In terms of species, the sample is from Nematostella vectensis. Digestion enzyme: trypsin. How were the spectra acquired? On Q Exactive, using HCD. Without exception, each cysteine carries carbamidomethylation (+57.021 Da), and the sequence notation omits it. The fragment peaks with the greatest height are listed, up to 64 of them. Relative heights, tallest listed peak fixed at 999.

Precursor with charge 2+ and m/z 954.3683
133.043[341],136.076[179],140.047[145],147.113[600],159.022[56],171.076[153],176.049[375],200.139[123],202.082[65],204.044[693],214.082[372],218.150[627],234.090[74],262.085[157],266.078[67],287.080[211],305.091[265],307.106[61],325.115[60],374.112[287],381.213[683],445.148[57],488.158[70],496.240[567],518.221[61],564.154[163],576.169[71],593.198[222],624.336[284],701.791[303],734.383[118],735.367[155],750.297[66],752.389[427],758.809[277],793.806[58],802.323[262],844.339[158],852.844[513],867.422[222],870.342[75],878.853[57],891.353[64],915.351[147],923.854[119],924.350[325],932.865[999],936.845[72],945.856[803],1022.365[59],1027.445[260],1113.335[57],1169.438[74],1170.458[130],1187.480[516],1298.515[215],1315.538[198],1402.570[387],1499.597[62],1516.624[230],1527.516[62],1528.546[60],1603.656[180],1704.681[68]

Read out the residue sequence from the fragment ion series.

The precursor's neutral mass is 1906.722 Da, given m/z 954.3683 and charge 2+.

Reading the y ions from the C-terminus, with water plus a proton (19.018) as the start:
y1 147.113: +128.095 = K
y2 218.150: +71.037 = A
y3 381.213: +163.063 = Y
y4 496.240: +115.027 = D
y5 624.336: +128.096 = K
y6 752.389: +128.053 = Q
y7 867.422: +115.033 = D
y8 1027.445: +160.023 = C(+57.02)
y9 1187.480: +160.035 = C(+57.02)
y10 1315.538: +128.058 = Q
y11 1402.570: +87.032 = S
y12 1516.624: +114.054 = N
y13 1603.656: +87.032 = S
Subtracting the last y ion from MH+: 304.07 = a gap (residues unknown)

b series, N-terminal residue first, counted from a proton (1.007):
b1 204.044: +203.037 = C(+57.02) with the terminal +43.01
b2 305.091: +101.047 = T
b ion 593.198: +288.107 = a gap consistent with C(+57.02) + K, or C(+57.02) + Q
b ion 1527.516: +934.318 = a gap (residues unknown)
Delta mass, final b ion to full peptide (MH+ minus water): 362.20 = a gap (residues unknown)

The sequence assigned to this spectrum is (+43.01)-CTSNSQCCDQKDYAK, and its computed mass is 1906.724 Da.

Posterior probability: 90%
Assigned peaks: 133.043 = imm C(cam), 136.076 = imm Y, 147.113 = y_1, 176.049 = a_1, 200.139 = y_2-H2O, 202.082 = int(SN), 204.044 = b_1, 218.150 = y_2, 287.080 = b_2-H2O, 305.091 = b_2, 374.112 = b_3-H2O, 381.213 = y_3, 488.158 = b_4-H2O, 496.240 = y_4, 564.154 = int(QCCD), 576.169 = b_5-NH3, 593.198 = b_5, 624.336 = y_5, 701.791 = y_11^2, 734.383 = y_6-H2O, 735.367 = y_6-NH3, 750.297 = y_12-NH3^2, 752.389 = y_6, 758.809 = y_12^2, 793.806 = y_13-NH3^2, 802.323 = y_13^2, 844.339 = y_14-NH3^2, 852.844 = y_14^2, 867.422 = y_7, 945.856 = precursor-NH3^2, 1027.445 = y_8, 1170.458 = y_9-NH3, 1187.480 = y_9, 1298.515 = y_10-NH3, 1315.538 = y_10, 1402.570 = y_11, 1499.597 = y_12-NH3, 1516.624 = y_12, 1527.516 = b_12, 1603.656 = y_13, 1704.681 = y_14